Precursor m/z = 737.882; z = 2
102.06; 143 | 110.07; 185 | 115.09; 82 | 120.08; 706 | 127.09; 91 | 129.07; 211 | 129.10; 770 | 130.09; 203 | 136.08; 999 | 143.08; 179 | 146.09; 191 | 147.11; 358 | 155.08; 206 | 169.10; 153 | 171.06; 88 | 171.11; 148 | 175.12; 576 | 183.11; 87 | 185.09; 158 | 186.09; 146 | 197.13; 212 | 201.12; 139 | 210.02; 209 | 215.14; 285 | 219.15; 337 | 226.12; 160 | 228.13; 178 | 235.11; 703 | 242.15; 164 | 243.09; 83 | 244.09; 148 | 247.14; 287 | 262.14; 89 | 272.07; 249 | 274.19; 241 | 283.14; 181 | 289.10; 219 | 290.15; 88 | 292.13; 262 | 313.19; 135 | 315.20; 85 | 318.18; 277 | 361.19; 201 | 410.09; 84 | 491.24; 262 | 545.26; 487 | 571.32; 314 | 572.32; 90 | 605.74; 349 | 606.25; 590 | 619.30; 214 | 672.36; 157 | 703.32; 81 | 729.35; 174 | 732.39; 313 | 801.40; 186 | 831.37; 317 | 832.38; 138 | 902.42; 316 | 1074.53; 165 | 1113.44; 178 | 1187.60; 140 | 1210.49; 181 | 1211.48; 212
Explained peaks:
147.11,y1 +K
262.14,y2 +D
545.26,y5 +PEG
703.32,y7 +GT
902.42,y10 +AGA
247.14,b2 +VF
318.18,b3 +A
129.10,y1-H2O
130.09,y1-NH3
219.15,a2
186.09,internal GAG
242.15,internal LAG
290.15,internal FAA
313.19,internal ALAG
361.19,internal FAAA
102.06,imm E
120.08,imm F
Best candidate: VFAAALAGAGTPEGDK
Confidence: firm, 99%
Cleavages seen: 7 of 15
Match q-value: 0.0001
Taxon: Phaeocystis antarctica
Precursor neutral mass: 1473.749 Da

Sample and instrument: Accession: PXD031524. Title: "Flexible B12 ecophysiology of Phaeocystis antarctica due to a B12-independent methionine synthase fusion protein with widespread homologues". Biological source: Phaeocystis antarctica. Peptides were generated by digestion with trypsin. The spectra were recorded on Q Exactive.